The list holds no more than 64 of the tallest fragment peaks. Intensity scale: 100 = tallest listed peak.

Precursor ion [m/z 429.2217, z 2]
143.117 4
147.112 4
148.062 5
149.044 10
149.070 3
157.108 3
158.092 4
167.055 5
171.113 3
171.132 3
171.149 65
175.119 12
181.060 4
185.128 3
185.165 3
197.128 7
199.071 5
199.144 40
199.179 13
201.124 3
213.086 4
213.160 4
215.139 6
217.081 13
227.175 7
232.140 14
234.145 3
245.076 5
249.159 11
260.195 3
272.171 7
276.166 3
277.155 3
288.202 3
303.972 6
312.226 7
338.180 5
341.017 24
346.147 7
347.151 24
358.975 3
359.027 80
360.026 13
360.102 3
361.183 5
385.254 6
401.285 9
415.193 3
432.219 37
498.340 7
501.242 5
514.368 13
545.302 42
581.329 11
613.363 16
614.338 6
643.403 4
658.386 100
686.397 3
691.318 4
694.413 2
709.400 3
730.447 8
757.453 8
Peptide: DEDLLPR [90%]
Modified residues: none; Formula: C36H60N10O14; Precursor error: -0.2 ppm; Bond coverage: 5 of 6; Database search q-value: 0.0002; Protein match: Leucine carboxyl methyltransferase 1 (LCMT1, Q3T0H0); Neutral mass: 856.429 Da
Assigned peaks:
143.117 4 ?
147.112 4 ?
148.062 5 ?
149.044 10 ?
149.070 3 ?
157.108 3 y1-H2O
158.092 4 y1-NH3
167.055 5 ?
171.113 3 ?
171.132 3 ?
171.149 65 ?
175.119 12 y1
181.060 4 ?
185.128 3 ?
185.165 3 ?
197.128 7 ?
199.071 5 ?
199.144 40 ?
199.179 13 ?
201.124 3 ?
213.086 4 ?
213.160 4 ?
215.139 6 ?
217.081 13 a2
227.175 7 ?
232.140 14 ?
234.145 3 ?
245.076 5 b2
249.159 11 ?
260.195 3 ?
272.171 7 y2
276.166 3 ?
277.155 3 ?
288.202 3 ?
303.972 6 ?
312.226 7 ?
338.180 5 ?
341.017 24 ?
346.147 7 ?
347.151 24 ?
358.975 3 ?
359.027 80 ?
360.026 13 ?
360.102 3 b3
361.183 5 ?
385.254 6 y3
401.285 9 ?
415.193 3 ?
432.219 37 ?
498.340 7 y4
501.242 5 ?
514.368 13 ?
545.302 42 ?
581.329 11 ?
613.363 16 y5
614.338 6 ?
643.403 4 ?
658.386 100 ?
686.397 3 ?
691.318 4 ?
694.413 2 ?
709.400 3 ?
730.447 8 ?
757.453 8 ?
Probable second peptide in the scan: VVLLAEGR (2+), giving 199.14 (b2), 232.14 (y2), 312.23 (b3), 361.18 (y3), 432.22 (y4), 545.30 (y5), 658.39 (y6), 757.45 (y7)

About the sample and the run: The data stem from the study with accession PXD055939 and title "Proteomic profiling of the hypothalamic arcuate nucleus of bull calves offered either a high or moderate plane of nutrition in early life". Sample species: Bos taurus. Enzyme used for proteolysis: trypsin. Precursors were fragmented using HCD; instrument: Q Exactive HF.